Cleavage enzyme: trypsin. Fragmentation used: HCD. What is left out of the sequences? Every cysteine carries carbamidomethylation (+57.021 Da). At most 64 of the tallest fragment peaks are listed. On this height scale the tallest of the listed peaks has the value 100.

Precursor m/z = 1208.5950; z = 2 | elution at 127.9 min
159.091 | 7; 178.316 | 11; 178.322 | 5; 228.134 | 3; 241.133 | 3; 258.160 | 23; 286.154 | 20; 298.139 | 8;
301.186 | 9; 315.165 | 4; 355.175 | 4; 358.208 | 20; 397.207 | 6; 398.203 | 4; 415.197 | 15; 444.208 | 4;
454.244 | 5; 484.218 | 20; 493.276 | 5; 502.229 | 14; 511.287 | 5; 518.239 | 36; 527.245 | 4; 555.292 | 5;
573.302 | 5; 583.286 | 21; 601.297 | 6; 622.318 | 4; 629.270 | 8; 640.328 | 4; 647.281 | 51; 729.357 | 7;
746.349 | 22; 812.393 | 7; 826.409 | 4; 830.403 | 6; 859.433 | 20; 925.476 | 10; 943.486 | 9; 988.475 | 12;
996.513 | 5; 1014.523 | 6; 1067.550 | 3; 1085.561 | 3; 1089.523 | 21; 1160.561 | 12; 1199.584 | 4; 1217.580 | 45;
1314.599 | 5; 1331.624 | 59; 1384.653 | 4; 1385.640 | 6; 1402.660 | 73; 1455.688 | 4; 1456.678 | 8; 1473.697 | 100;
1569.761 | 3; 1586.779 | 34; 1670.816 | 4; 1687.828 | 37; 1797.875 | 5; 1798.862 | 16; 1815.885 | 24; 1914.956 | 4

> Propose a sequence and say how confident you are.
WVESVQTLAANGATELVECGPGK (prob. 95%) or VWESVQTLAANGATELVECGPGK (prob. 5%)
Two adjacent residues could be the other way round.

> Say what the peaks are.
1473.70 = y15, 1402.66 = y14, 1331.62 = y13, 647.28 = y6, 1217.58 = y12, 1687.83 = y17, 518.24 = y5, 1586.78 = y16, 1815.89 = y18, 258.16 = a2, 746.35 = y7, 1089.52 = y10, 583.29 = b5-H2O, 859.43 = y8, 358.21 = y4, 286.15 = b2, 484.22 = b4-H2O, 1798.86 = y18-NH3, 415.20 = b3, 502.23 = b4, 988.48 = y9, 1160.56 = y11, 925.48 = b8-H2O, 943.49 = b8, 301.19 = y3, 629.27 = y6-H2O, 1456.68 = y15-NH3, 159.09 = imm W, 812.39 = b7-H2O, 729.36 = b6, 1014.52 = b9, 601.30 = b5, 1385.64 = y14-NH3, 830.40 = b7, 996.51 = b9-H2O, 1314.60 = y13-NH3, 1797.88 = y18-H2O, 573.30 = a5, 444.21 = internal ESVQ, 1455.69 = y15-H2O, 1914.96 = y19, 315.17 = internal SVQ, 1384.65 = y14-H2O, 1569.76 = y16-NH3, 228.13 = internal VQ, 1067.55 = b10-H2O, 1085.56 = b10

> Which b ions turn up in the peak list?
b2, b3, b4, b5, b6, b7, b8, b9 and b10.

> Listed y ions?
y3, y4, y5, y6, y7, y8, y9, y10, y11, y12, y13, y14, y15, y16, y17, y18 and y19.

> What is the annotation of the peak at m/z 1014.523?
The peak at m/z 1014.523 is b9: the first 9 residues (WVESVQTLA), charge 1+.

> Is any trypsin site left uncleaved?
No, none.